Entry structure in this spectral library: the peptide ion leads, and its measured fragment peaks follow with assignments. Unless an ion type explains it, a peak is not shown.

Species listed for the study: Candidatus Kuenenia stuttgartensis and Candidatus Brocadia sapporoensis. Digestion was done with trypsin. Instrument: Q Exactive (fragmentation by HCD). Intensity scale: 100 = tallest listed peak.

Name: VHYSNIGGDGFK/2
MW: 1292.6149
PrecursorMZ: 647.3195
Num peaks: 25
110.0721 92 imm. H
120.0816 28 imm. F
129.1029 63 y1-H2O
130.0870 22 y1-NH3
136.0763 25 imm. Y
147.1133 36 y1
171.1135 6 internal IG
202.0834 4 internal SN
209.1407 30 a2
237.1356 100 b2
273.1365 13 internal HY-CO
294.1818 5 y2
301.1305 13 internal HY
351.2038 22 y3
365.1476 5 internal YSN
400.1997 20 b3
523.2484 8 y5
580.2741 24 y6
597.7809 7 y11²⁺
598.2816 8 y11²⁺ isotope
693.3547 9 y7
807.4009 7 y8
894.4355 20 y9
1039.4791 4 y10-H2O
1057.4978 26 y10
Confidence in the match: secure

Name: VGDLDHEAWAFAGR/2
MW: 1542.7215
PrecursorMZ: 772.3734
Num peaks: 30
110.0720 78 imm. H
112.0879 8 imm. R-NH3
120.0814 48 imm. F
129.0667 7 internal AG
129.1029 100 a2
157.0980 12 b2
158.0932 11 y1-NH3
159.0925 13 imm. W
175.1199 43 y1
201.0885 7 internal EA
201.1243 24 internal DL-CO
225.1011 8 internal DH-CO
229.1195 15 internal DL
232.1421 13 y2
253.0950 13 internal DH
267.1115 9 internal HE
272.1256 32 b3
303.1785 10 y3
450.2474 12 y4
521.2871 25 y5
522.7546 13 y9²⁺
609.3018 9 a6
637.2971 13 b6
707.3632 23 y6
722.8375 7 y13²⁺
763.3664 7 p-H2O²⁺
778.4014 43 y7
907.4448 42 y8
1044.5074 17 y9
1159.5219 11 y10
Confidence in the match: secure